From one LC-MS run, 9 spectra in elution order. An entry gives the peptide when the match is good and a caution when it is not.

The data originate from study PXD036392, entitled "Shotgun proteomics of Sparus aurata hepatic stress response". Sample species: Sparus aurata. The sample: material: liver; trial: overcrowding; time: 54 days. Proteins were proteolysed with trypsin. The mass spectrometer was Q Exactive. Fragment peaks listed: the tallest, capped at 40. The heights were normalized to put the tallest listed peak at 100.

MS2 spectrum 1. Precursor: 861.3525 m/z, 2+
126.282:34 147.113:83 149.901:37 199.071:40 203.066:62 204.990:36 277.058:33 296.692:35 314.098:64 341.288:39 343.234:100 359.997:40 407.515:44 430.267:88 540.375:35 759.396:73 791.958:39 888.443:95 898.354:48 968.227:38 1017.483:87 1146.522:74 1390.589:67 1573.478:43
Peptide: DSEDEEEENNTSPVK
How sure: 0.99
Modifications: none | Precursor error: -0.4 ppm | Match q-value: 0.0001 | Protein match: Nucleophosmin (fgf24, A0A671W7A3) | Species: Sparus aurata
Labelled peaks:
  147.113 y1
  203.066 b2
  314.098 b3-H2O
  343.234 y3
  430.267 y4
  759.396 y7
  888.443 y8
  1017.483 y9
  1146.522 y10
  1390.589 y12

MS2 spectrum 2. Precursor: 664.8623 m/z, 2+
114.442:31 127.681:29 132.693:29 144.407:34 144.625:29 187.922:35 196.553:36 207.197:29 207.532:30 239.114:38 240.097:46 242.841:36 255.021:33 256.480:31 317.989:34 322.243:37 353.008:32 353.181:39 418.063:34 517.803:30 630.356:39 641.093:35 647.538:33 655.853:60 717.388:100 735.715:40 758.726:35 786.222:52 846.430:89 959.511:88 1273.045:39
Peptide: QQILESQVEVR
How sure: 0.90
Modifications: none | Precursor error: +0.4 ppm | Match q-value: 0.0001 | Protein match: Spectrin beta chain (SPTBN1, A0A671WI59) | Species: Sparus aurata
Labelled peaks:
  239.114 b2-H2O
  240.097 b2-NH3
  353.181 b3-NH3
  630.356 y5
  655.853 p-H2O++
  717.388 y6
  846.430 y7
  959.511 y8

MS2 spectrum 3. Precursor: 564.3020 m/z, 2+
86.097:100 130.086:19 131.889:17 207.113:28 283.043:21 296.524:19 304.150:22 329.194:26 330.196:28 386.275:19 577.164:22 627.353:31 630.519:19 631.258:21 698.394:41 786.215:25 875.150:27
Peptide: GMLQAGQIPGR
How sure: 0.90
Modifications: none | Precursor error: -2.0 ppm | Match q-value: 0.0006 | Protein match: Small nuclear ribonucleoprotein polypeptide A' (SNRPA1, A0A671UBW3) | Species: Sparus aurata
Labelled peaks:
  86.097 imm(L/I)
  329.194 y3
  627.353 y6
  698.394 y7

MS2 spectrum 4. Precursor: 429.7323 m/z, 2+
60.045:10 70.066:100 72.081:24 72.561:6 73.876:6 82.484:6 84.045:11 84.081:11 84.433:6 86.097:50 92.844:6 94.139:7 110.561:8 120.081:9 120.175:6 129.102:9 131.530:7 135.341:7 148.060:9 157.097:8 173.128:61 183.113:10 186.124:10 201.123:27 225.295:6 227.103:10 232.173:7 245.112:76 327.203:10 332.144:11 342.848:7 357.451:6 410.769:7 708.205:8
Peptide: TVLNVSPE
How sure: 0.99
Modifications: none | Precursor error: +0.7 ppm | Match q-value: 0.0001 | Protein match: Alcohol dehydrogenase 1-like (LOC115566408, A0A671WYC0) | Species: Sparus aurata
Labelled peaks:
  60.045 imm(S)
  70.066 imm(P)
  72.081 imm(V)
  84.045 imm(E-H2O)
  86.097 imm(L/I)
  148.060 y1
  173.128 a2
  183.113 b2-H2O
  201.123 b2
  227.103 y2-H2O
  245.112 y2
  327.203 internal VLN
  332.144 y3

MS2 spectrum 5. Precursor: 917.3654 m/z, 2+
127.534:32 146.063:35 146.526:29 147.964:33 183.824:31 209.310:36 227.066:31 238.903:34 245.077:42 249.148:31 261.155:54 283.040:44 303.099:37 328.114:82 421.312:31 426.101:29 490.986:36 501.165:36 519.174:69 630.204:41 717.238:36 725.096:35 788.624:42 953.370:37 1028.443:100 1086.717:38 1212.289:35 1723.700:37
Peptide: [Acetyl]-MEDTESAGGNFDGGYNK
How sure: 0.90
Modifications: acetylation on the N-terminus | Precursor error: +0.2 ppm | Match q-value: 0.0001 | Protein match: C-type lectin domain family 4 member M-like (LOC115566269, A0A671U7I0) | Species: Sparus aurata
Labelled peaks:
  146.063 a1
  261.155 y2
  303.099 b2
  501.165 b4-H2O
  519.174 b4
  630.204 b5-H2O
  717.238 b6-H2O
  1028.443 y10

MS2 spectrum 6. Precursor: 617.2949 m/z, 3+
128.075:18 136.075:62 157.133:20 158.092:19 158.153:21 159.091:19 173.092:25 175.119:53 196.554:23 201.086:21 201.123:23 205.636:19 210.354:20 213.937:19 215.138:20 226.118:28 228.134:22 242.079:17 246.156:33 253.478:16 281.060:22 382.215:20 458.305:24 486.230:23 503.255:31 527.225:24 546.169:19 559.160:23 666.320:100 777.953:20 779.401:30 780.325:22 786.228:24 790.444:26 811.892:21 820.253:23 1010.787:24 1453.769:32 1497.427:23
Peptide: LNPQWDSETLYQEAR
How sure: 0.90
Modifications: none | Precursor error: -0.7 ppm | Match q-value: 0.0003
Labelled peaks:
  136.075 imm(Y)
  158.092 y1-NH3
  159.091 imm(W)
  173.092 internal EA-CO
  175.119 y1
  201.086 internal EA
  215.138 internal TL
  226.118 internal PQ
  228.134 b2
  246.156 y2
  486.230 y4-NH3
  503.255 y4
  527.225 internal PQWD
  666.320 y5
  779.401 y6

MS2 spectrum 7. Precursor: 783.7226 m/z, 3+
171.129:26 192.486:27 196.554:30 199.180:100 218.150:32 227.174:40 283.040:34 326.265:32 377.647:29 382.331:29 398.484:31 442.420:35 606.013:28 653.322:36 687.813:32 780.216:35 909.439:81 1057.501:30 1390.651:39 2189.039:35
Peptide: IIMTTSAAGIYGNFGQANYSAAK
How sure: 0.60
Labelled peaks:
  199.180 a2
  218.150 y2
  227.174 b2
  653.322 y6
  909.439 y9

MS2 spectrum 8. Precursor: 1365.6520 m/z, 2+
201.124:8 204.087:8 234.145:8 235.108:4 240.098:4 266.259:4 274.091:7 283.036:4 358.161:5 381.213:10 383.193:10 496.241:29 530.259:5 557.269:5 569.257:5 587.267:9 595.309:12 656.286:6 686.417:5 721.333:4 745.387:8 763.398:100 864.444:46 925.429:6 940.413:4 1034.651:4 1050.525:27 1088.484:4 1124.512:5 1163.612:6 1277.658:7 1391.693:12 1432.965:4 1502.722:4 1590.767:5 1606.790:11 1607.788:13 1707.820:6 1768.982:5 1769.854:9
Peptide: DLEQTSSSLYSQNNIWTPAVDFSK
How sure: 0.99
Modifications: none | Precursor error: +2.7 ppm | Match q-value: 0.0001 | Protein match: Amine oxidase (AOC3, A0A671UNM2) | Species: Sparus aurata
Labelled peaks:
  201.124 a2
  234.145 y2
  235.108 internal FS
  358.161 b3
  381.213 y3
  383.193 internal PAVD
  496.241 y4
  530.259 internal PAVDF
  569.257 b5-H2O
  587.267 b5
  595.309 y5
  656.286 b6-H2O
  745.387 y7-H2O
  763.398 y7
  864.444 y8
  1050.525 y9
  1124.512 b10
  1163.612 y10
  1277.658 y11
  1391.693 y12
  1502.722 y13-NH3
  1606.790 y14
  1607.788 y14 isotope
  1769.854 y15

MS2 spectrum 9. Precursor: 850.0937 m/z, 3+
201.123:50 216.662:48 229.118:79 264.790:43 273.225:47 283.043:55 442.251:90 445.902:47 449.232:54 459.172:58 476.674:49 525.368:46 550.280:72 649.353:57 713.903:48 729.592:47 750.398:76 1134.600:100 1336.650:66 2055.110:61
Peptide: [Acetyl]-SVWDDLDLLLDSPSSLTVTSNTK
How sure: 0.90
Modifications: acetylation on the N-terminus | Precursor error: +0.0 ppm | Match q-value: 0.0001 | Protein match: Annexin (anxa3b, A0A671W8I4) | Species: Sparus aurata
Labelled peaks:
  201.123 a2
  229.118 b2
  449.232 y4
  459.172 internal DDLD
  550.280 y5
  649.353 y6
  750.398 y7
  1134.600 y11
  1336.650 y13